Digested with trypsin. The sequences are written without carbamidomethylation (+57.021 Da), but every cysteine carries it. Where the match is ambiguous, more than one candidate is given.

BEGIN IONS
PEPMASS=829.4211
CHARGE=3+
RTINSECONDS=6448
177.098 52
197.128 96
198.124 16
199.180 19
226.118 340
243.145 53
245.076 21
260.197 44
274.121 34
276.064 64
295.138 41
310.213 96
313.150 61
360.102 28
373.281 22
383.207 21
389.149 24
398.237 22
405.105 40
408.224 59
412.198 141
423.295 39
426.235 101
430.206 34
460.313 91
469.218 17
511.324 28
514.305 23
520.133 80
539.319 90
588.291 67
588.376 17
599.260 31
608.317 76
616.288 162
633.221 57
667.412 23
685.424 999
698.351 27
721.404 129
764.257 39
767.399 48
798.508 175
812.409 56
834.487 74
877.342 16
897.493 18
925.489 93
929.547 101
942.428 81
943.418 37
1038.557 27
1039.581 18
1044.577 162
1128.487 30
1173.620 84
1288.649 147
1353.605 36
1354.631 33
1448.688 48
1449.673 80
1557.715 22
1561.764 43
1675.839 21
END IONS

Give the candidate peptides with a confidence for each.
GFPQWPVIICDEDMLPQSLIK
Assignment confidence: very high

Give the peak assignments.
197.128 int PV, 198.124 int PQ-CO, 226.118 int PQ, 245.076 int DE, 260.197 y2, 274.121 int IC, 276.064 int CD, 295.138 int PQS-H2O, 310.213 int PVI, 313.150 int PQS, 360.102 int DED, 373.281 y3, 383.207 int WPV, 389.149 int ICD, 405.105 int CDE, 412.198 b4-H2O, 423.295 int PVII, 426.235 int LPQS, 430.206 b4, 460.313 y4, 520.133 int CDED, 539.319 int PQSLI, 588.291 a5, 588.376 y5, 599.260 b5-NH3, 608.317 int PQWPV, 616.288 b5, 667.412 y6-H2O, 685.424 y6, 698.351 int PVIICD, 721.404 int PQWPVI, 798.508 y7, 812.409 b7, 897.493 a8, 925.489 b8, 929.547 y8, 1044.577 y9, 1173.620 y10, 1288.649 y11, 1448.688 y12, 1557.715 b13, 1561.764 y13

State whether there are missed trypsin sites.
Zero missed sites.

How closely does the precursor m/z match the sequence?
m/z calculated: 829.4201. Resulting error: +1.2 ppm.

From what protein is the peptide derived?
PWWP domain-containing protein (SMACR_04341, A0A8S9A1I4), residues 187 to 207.

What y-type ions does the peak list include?
y2, y3, y4, y5, y6, y7, y8, y9, y10, y11, y12 and y13.